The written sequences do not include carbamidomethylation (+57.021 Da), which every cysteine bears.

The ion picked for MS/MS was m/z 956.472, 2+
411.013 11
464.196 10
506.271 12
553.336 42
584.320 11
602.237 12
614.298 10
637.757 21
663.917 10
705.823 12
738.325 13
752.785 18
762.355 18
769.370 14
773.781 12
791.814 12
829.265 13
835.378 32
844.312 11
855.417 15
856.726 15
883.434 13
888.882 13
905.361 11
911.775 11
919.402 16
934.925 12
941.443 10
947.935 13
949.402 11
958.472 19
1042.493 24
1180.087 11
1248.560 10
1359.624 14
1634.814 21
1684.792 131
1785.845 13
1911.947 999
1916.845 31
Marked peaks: 1359.624 (y12) | 1684.792 (y15 +PLD) | 553.336 (b5) | 1634.814 (b15) | 883.434 (b16++ +M) | 1911.947 (parent)
Possible identities: {"KVPLDSSPATCHNNIMK": 0.90}
Molecular formula: C80H134N24O26S2
Monoisotopic mass: 1910.9343 Da
Intensity explained: 71%
Backbone bonds with an ion: 4 of 16
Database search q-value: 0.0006
Organism: Homo sapiens
Order taken from the database: K1-V2, P3-D5, S6-I15

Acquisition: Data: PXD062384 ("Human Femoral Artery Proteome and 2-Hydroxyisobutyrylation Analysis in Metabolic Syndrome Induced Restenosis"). The specimen is from Homo sapiens. Digest: trypsin. Instrument | timsTOF Pro. Processing: isotope clusters collapsed and converted to charge 1; other peaks left as measured.